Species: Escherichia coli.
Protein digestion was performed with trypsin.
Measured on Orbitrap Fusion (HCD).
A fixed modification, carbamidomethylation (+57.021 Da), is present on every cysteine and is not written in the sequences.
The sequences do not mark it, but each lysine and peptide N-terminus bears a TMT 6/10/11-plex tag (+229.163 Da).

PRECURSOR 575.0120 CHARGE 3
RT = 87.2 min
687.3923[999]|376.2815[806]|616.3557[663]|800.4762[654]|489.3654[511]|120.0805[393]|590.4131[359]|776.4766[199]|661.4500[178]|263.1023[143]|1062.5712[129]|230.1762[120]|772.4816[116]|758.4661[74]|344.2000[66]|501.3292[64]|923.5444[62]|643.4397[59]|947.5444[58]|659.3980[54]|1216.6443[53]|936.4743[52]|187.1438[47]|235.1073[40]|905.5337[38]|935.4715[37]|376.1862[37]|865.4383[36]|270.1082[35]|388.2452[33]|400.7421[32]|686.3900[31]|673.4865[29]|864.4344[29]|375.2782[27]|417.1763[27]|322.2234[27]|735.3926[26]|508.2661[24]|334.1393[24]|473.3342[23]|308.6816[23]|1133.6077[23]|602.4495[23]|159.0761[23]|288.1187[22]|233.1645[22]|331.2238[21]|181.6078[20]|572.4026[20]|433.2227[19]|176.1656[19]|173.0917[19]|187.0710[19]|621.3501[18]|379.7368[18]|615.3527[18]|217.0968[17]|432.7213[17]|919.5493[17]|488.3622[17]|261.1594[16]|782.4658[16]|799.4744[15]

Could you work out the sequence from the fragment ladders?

Precursor at m/z 575.0120 and 3+, hence neutral mass 1722.014 Da.

Reading the y ions from the C-terminus, with water plus a proton (19.018) as the start:
y1 376.2815: +357.2637 = K(+229.16)
y2 489.3654: +113.0839 = L/I
y3 590.4131: +101.0477 = T
y4 661.4500: +71.0369 = A
y5 776.4766: +115.0266 = D
y6 923.5444: +147.0678 = F
Beyond the last y ion, up to the whole peptide (MH+): 799.48 = a stretch of undetermined residues

Series: b; read from: N-terminus; start: a proton (1.007):
b1 331.2238: +330.2165 = T with the terminal +229.16
b2 388.2452: +57.0214 = G
b3 501.3292: +113.0840 = L/I
b4 616.3557: +115.0265 = D
b5 687.3923: +71.0366 = A
b6 800.4762: +113.0839 = L/I
b7 947.5444: +147.0682 = F
b8 1062.5712: +115.0268 = D
b9 1133.6077: +71.0365 = A
The whole peptide (MH+ - H2O) lies 571.40 above the last b ion, matching a stretch of undetermined residues

We match the spectrum to TGLDALFDATIK, calculated mass 1721.997 Da. These steps cannot tell L from I.

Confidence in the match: confident
Fragment assignments: y1 = 376.2815; y2 = 489.3654; y3 = 590.4131; y4 = 661.4500; y5 = 776.4766; y6 = 923.5444; b1 = 331.2238; b2 = 388.2452; b3 = 501.3292; b4 = 616.3557; b5 = 687.3923; b6 = 800.4762; b7 = 947.5444; b8 = 1062.5712; b9 = 1133.6077; y3-H2O = 572.4026; y4-H2O = 643.4397; y4-H2O 2+ = 322.2234; y5-H2O = 758.4661; y5-H2O 2+ = 379.7368; y6-H2O = 905.5337; y10-H2O 2+ = 659.3980; b6-H2O = 782.4658; b10-H2O = 1216.6443; a3 = 473.3342; a6 = 772.4816; a7 = 919.5493; internal-DA-CO = 159.0761; internal-AT = 173.0917; internal-DA = 187.0710; internal-LF-CO = 233.1645; internal-FD-CO = 235.1073; internal-LF = 261.1594; internal-FD = 263.1023; internal-DAT-H2O = 270.1082; internal-DAT = 288.1187; imm F = 120.0805